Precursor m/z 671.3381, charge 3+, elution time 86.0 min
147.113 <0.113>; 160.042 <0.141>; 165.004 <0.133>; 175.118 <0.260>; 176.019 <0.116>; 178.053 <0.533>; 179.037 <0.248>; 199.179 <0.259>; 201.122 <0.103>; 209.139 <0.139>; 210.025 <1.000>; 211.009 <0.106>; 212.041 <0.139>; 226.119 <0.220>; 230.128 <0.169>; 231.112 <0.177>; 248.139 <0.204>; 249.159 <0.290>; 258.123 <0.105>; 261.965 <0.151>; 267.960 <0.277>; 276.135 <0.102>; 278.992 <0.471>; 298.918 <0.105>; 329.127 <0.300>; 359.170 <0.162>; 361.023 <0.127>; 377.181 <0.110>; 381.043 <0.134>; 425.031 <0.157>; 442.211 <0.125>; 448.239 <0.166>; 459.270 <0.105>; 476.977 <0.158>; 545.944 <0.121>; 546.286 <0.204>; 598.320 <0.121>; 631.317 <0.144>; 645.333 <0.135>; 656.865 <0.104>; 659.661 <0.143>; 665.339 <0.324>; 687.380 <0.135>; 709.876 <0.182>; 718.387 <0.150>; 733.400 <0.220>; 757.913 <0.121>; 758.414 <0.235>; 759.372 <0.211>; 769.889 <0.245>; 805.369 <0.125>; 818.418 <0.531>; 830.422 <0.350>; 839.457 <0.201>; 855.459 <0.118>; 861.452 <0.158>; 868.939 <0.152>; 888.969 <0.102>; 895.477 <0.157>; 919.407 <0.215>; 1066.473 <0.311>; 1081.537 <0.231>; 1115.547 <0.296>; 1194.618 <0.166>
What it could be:
* QFTPCQLLADHANSPNKK [confident, 99%]
Mods: none; Monoisotopic mass: 2010.9945 Da; Precursor mass error: -1.0 ppm; Explained intensity: 31%; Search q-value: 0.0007; From protein: Trifunctional enzyme subunit alpha, mitochondrial (HADHA, P40939); Position in protein: 743-760; Taxon: Homo sapiens; Neutral mass: 2010.992 Da; Order not fixed by the main ion series: Q1-F2, Q6-L7, A9-D10, N13-K17
Fragment matches: 147.113: y1 | 248.139: a2 | 258.123: b2-H2O | 276.135: b2 | 329.127: PCQ internal | 359.170: b3-H2O | 377.181: b3 | 442.211: PCQL internal | 448.239: y8++ | 545.944: y15+++ | 665.339: precursor-H2O+++ | 687.380: y6 | 709.876: y13-NH3++ | 718.387: y13++ | 758.414: y7 | 769.889: y14++ | 818.418: y15++ | 868.939: y16++ | 895.477: y8 | 1081.537: y10 | 1194.618: y11

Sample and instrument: The study's record names Homo sapiens and Mus musculus. The sample was digested using trypsin. Instrument of acquisition: Q Exactive.